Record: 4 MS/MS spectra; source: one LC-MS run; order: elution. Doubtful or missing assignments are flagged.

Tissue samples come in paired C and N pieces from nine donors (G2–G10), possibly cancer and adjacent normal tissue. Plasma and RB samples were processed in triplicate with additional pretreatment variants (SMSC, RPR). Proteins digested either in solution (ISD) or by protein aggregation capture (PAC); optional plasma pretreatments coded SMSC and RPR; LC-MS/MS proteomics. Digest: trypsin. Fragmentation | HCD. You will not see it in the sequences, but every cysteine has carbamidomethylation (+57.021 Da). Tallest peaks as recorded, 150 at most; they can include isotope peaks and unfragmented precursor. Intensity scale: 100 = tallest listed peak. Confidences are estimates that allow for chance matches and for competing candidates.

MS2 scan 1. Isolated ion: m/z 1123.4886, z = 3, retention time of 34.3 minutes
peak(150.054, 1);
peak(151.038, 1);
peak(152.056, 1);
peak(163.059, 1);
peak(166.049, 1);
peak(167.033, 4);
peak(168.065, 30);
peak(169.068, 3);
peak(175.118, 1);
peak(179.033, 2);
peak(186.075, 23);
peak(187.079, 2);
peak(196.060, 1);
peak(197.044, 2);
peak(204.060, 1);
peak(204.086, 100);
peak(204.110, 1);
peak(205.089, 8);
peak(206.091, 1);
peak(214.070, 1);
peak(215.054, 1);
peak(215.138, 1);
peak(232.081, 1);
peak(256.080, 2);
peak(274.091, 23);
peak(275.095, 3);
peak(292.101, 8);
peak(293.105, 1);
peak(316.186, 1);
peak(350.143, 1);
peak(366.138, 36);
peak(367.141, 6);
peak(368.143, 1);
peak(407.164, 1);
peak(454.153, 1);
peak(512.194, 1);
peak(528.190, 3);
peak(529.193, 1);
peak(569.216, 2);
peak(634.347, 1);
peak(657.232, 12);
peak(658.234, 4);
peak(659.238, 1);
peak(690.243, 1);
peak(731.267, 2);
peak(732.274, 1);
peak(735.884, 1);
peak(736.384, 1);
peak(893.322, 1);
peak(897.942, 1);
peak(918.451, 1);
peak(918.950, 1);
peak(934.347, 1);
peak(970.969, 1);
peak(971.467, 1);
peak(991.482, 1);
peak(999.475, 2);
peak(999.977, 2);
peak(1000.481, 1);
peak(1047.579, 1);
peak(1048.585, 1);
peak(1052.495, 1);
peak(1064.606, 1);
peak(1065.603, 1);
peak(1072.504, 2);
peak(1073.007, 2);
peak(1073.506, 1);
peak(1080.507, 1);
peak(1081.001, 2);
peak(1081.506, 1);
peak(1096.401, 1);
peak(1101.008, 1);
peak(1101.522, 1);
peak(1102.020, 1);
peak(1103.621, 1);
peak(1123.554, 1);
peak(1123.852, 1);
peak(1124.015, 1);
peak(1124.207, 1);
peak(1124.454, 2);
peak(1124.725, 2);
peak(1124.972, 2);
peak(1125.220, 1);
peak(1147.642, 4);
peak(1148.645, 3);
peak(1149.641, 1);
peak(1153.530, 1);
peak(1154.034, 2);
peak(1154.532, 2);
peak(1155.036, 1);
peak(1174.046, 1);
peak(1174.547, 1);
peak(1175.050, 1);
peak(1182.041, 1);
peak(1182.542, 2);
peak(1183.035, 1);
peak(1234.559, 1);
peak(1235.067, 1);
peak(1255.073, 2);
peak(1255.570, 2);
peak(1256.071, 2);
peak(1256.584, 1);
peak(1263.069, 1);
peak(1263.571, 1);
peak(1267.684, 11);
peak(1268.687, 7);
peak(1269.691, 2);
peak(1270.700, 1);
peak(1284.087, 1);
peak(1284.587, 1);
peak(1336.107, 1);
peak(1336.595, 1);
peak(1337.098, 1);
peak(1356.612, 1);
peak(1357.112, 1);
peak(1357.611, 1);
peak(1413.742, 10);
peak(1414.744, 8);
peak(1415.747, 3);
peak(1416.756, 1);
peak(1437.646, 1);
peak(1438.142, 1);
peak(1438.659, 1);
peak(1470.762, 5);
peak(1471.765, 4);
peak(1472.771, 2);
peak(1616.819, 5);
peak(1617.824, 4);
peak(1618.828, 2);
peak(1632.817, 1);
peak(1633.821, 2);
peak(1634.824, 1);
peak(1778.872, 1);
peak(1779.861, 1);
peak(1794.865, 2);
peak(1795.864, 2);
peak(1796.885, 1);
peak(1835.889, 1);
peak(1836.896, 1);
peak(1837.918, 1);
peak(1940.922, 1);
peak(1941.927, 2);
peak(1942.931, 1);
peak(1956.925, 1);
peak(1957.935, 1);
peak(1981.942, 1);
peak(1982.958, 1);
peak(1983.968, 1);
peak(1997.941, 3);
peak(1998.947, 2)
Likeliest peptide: no peptide assigned

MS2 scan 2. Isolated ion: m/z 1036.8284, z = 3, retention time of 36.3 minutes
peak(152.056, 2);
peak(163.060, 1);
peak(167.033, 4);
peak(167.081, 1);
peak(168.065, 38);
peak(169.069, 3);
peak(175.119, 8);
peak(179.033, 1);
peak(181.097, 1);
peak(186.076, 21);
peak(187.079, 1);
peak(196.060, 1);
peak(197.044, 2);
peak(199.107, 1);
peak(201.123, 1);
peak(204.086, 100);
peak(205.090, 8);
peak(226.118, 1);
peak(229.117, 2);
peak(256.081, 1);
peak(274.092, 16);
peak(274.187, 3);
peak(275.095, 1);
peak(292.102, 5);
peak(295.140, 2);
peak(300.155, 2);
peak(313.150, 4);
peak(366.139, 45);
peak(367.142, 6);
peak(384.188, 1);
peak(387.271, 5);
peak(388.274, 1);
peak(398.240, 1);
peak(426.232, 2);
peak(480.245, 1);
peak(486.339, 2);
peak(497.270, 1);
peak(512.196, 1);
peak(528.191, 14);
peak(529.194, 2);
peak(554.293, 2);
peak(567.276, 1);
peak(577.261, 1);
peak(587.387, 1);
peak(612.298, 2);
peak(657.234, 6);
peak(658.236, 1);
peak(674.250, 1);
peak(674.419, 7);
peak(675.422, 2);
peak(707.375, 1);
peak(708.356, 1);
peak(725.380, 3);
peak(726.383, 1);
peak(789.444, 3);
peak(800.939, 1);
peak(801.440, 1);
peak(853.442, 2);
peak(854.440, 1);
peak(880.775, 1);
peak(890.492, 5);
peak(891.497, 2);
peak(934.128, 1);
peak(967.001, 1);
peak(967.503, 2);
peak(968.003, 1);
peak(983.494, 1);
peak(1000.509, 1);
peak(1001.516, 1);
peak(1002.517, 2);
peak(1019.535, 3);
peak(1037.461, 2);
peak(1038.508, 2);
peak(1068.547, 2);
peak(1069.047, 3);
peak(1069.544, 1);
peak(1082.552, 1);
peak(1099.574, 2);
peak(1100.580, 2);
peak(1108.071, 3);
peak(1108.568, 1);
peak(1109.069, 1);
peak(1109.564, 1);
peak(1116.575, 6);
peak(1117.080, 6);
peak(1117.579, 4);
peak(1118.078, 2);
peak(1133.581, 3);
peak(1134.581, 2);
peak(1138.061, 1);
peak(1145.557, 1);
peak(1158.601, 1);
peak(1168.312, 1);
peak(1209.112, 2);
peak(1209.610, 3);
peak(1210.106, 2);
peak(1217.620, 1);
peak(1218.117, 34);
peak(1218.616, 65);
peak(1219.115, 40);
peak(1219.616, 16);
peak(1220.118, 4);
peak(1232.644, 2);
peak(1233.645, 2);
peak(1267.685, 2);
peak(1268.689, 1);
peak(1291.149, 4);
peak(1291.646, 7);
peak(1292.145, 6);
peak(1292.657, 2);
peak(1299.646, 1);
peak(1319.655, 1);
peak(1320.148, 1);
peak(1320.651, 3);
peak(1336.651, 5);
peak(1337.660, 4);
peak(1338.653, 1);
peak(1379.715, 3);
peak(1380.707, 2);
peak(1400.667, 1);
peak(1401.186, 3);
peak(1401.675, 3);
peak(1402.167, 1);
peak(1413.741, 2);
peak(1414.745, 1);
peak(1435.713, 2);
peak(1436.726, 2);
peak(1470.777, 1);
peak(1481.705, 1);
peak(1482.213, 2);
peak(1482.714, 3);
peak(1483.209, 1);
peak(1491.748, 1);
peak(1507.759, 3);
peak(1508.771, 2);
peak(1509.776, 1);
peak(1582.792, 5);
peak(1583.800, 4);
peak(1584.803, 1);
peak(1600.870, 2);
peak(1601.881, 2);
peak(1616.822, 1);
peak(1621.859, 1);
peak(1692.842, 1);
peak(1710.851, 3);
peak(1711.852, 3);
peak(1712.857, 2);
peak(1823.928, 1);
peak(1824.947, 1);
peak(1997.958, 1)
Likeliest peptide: LDAPTNLQFVNETDSTVLVR plus an N-glycan near 876 Da; its composition is open (highly likely)
Assigned peaks: 175.12 y1 +R, 274.19 y2 +V, 387.27 y3 +L, 486.34 y4 +V, 587.39 y5 +T, 674.42 y6 +S, 789.44 y7 +D, 890.49 y8 +T, 1019.54 y9 +E, 1133.58 y10 +N, 1232.64 y11 +V, 1379.72 y12 +F, 1507.76 y13 +Q, 967.00 y17(2+), 1002.52 y18(2+) +A, 229.12 b2 +LD, 300.16 b3 +A, 612.30 b6 +PTN, 725.38 b7 +L, 853.44 b8 +Q, 1000.51 b9 +F, 1099.57 b10 +V, 480.25 b5-18, 708.36 b7-17, 1082.55 b10-17, 168.07 oxonium HexNAc-2H2O, 186.08 oxonium HexNAc-H2O, 204.09 oxonium HexNAc, 366.14 oxonium HexHexNAc, 512.20 oxonium HexHexNAcFuc, 528.19 oxonium Hex2HexNAc, 934.13 Y3(3+), 1218.12 Y1(2+), 1291.15 Y1+Fuc(2+), 1319.66 Y2(2+), 1481.71 Y4(2+), 181.10 internal-PT-18, 199.11 internal-PT, 201.12 internal-TV, 295.14 internal-PTN-18, 313.15 internal-PTN, 384.19 internal-APTN, 426.23 internal-PTNL, 554.29 internal-PTNLQ, 169.07 oxonium HexNAc-2H2O iso1, 187.08 oxonium HexNAc-H2O iso1, 205.09 oxonium HexNAc iso1, 367.14 oxonium HexHexNAc iso1, 388.27 y3 iso1, 529.19 oxonium Hex2HexNAc iso1, 675.42 y6 iso1, 726.38 b7 iso1, 854.44 b8 iso1, 891.50 y8 iso1, 967.50 y17(2+) iso1, 968.00 y17(2+) iso2, 1001.52 b9 iso1, 1100.58 b10 iso1, 1134.58 y10 iso1, 1218.62 Y1(2+) iso1, 1219.12 Y1(2+) iso2, 1219.62 Y1(2+) iso3, 1233.65 y11 iso1, 1291.65 Y1+Fuc(2+) iso1, 1292.15 Y1+Fuc(2+) iso2, 1292.66 Y1+Fuc(2+) iso3, 1320.15 Y2(2+) iso1, 1320.65 Y2(2+) iso2, 1380.71 y12 iso1, 1482.21 Y4(2+) iso1, 1482.71 Y4(2+) iso2, 1483.21 Y4(2+) iso3, 1508.77 y13 iso1, 1509.78 y13 iso2

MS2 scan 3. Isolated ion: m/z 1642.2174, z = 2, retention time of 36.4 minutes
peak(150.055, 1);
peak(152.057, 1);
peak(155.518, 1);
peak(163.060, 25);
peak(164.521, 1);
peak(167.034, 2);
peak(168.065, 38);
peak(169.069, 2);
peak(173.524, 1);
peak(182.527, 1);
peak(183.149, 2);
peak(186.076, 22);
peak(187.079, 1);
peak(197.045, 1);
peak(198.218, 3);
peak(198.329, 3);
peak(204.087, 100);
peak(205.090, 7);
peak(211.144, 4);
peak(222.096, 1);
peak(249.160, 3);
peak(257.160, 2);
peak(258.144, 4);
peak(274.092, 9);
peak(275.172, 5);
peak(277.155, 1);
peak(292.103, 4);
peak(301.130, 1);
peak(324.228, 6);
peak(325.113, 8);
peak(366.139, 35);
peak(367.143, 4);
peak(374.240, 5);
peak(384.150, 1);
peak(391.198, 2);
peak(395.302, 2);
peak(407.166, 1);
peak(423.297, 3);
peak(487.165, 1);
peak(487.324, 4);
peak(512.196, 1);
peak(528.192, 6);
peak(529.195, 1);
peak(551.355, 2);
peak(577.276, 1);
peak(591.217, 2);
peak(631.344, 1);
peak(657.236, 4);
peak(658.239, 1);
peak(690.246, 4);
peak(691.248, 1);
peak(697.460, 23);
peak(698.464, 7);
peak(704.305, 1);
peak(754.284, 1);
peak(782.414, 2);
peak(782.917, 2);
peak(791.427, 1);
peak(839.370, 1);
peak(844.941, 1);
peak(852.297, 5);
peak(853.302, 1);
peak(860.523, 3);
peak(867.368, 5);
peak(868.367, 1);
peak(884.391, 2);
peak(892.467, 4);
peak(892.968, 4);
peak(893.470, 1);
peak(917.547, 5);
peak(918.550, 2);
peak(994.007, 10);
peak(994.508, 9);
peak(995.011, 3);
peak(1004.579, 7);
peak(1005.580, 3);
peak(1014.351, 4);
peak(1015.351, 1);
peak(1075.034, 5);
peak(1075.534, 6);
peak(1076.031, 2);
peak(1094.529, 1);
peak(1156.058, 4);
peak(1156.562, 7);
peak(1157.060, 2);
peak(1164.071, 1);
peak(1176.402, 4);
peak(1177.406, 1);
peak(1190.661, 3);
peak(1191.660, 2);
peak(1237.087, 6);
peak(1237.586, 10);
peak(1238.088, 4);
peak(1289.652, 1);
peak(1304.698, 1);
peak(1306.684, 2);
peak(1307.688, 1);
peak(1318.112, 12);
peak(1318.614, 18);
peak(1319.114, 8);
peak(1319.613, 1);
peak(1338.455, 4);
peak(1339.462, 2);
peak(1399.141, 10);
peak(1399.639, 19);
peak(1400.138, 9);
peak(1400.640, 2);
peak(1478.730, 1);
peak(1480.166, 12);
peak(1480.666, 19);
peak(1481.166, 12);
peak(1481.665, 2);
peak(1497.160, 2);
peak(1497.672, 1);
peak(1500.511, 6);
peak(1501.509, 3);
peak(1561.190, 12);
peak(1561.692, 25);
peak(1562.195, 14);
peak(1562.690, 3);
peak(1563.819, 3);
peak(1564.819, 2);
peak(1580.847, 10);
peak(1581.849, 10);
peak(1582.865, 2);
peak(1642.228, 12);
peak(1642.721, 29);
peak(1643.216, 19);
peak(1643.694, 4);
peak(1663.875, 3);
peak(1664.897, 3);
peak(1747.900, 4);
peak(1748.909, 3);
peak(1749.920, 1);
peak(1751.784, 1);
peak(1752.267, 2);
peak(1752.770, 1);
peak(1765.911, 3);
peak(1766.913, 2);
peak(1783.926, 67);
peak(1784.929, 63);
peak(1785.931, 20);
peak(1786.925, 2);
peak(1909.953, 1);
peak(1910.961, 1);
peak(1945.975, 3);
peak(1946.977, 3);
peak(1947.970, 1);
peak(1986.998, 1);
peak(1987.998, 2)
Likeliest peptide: IYNWSGYPLLVQK with an N-glycan of about 1703 Da, composition not settled (highly likely)
Assigned peaks: 275.17 y2 +QK, 374.24 y3 +V, 487.32 y4 +L, 697.46 y6 +PL, 860.52 y7 +Y, 917.55 y8 +G, 1004.58 y9 +S, 1190.66 y10 +W, 1304.70 y11 +N, 277.16 b2 +IY, 391.20 b3 +N, 577.28 b4 +W, 884.39 b7 +SGY, 1306.68 b11, 257.16 y2-18, 258.14 y2-17, 867.37 b7-17, 1289.65 b11-17, 249.16 a2, 168.07 oxonium HexNAc-2H2O, 186.08 oxonium HexNAc-H2O, 204.09 oxonium HexNAc, 366.14 oxonium HexHexNAc, 528.19 oxonium Hex2HexNAc, 892.47 Y1(2+), 994.01 Y2(2+), 1075.03 Y3(2+), 1156.06 Y4(2+), 1237.09 Y5(2+), 1580.85 Y0, 1783.93 Y1, 1987.00 Y2, 1642.23 precursor(2+), 183.15 internal-PL-28, 211.14 internal-PL, 301.13 internal-NW, 324.23 internal-PLL, 423.30 internal-PLLV, 551.36 internal-PLLVQ, 169.07 oxonium HexNAc-2H2O iso1, 187.08 oxonium HexNAc-H2O iso1, 205.09 oxonium HexNAc iso1, 367.14 oxonium HexHexNAc iso1, 529.20 oxonium Hex2HexNAc iso1, 698.46 y6 iso1, 868.37 b7-17 iso1, 892.97 Y1(2+) iso1, 893.47 Y1(2+) iso2, 918.55 y8 iso1, 994.51 Y2(2+) iso1, 995.01 Y2(2+) iso2, 1005.58 y9 iso1, 1075.53 Y3(2+) iso1, 1076.03 Y3(2+) iso2, 1156.56 Y4(2+) iso1, 1157.06 Y4(2+) iso2, 1191.66 y10 iso1, 1237.59 Y5(2+) iso1, 1238.09 Y5(2+) iso2, 1307.69 b11 iso1, 1581.85 Y0 iso1, 1582.87 Y0 iso2, 1642.72 precursor(2+) iso1, 1643.22 precursor(2+) iso2, 1784.93 Y1 iso1, 1785.93 Y1 iso2, 1786.93 Y1 iso3, 1988.00 Y2 iso1

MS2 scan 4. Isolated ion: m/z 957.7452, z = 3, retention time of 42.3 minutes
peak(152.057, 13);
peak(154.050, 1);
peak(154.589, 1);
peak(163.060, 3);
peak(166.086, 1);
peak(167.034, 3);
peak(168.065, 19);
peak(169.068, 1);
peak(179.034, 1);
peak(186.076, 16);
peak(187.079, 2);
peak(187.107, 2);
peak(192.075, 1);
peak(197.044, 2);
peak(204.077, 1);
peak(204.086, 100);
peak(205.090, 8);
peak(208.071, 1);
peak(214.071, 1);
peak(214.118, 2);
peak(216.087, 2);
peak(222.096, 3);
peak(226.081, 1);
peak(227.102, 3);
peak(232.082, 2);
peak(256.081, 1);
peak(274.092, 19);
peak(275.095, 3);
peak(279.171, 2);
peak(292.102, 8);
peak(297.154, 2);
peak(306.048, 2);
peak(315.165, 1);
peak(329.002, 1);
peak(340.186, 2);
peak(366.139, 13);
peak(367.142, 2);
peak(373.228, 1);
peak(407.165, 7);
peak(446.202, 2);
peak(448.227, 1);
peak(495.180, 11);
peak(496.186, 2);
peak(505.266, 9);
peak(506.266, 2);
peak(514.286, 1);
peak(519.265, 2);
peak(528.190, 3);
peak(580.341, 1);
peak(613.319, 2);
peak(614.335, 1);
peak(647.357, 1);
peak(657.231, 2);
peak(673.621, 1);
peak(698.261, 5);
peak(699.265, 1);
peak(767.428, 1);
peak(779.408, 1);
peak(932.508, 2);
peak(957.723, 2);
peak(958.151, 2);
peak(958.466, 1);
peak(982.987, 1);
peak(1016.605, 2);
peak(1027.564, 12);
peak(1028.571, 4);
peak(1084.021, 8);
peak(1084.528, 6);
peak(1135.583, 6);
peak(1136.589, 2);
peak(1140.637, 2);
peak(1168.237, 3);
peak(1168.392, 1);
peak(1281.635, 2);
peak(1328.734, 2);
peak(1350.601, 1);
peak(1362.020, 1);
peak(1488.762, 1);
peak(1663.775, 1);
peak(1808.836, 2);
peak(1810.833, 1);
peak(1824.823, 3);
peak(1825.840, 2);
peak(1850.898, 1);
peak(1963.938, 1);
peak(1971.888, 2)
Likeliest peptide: N[+1938.7087]VTLPEIF (highly likely)
Mods: an N-glycan of composition HexNAc5Hex3Fuc1NeuAc1 on N1 | Chemical formula: C119H191N15O65 | Precursor mass error: +1.3 ppm | Order not shown by the fragments: N1-V2, P5-E6
Assigned peaks: 166.09 y1 +F, 279.17 y2 +I, 505.27 y4 +PE, 214.12 b2 +NV, 315.17 b3 +T, 767.43 b7, 297.15 b3-18, 168.07 oxonium HexNAc-2H2O, 186.08 oxonium HexNAc-H2O, 204.09 oxonium HexNAc, 274.09 oxonium NeuAc-H2O, 292.10 oxonium NeuAc, 366.14 oxonium HexHexNAc, 528.19 oxonium Hex2HexNAc, 657.23 oxonium HexHexNAcNeuAc, 932.51 Y0, 1135.58 Y1, 1281.64 Y1+Fuc, 1824.82 Y5, 227.10 internal-PE, 340.19 internal-LPE, 169.07 oxonium HexNAc-2H2O iso1, 187.08 oxonium HexNAc-H2O iso1, 205.09 oxonium HexNAc iso1, 275.10 oxonium NeuAc-H2O iso1, 367.14 oxonium HexHexNAc iso1, 506.27 y4 iso1, 1136.59 Y1 iso1, 1825.84 Y5 iso1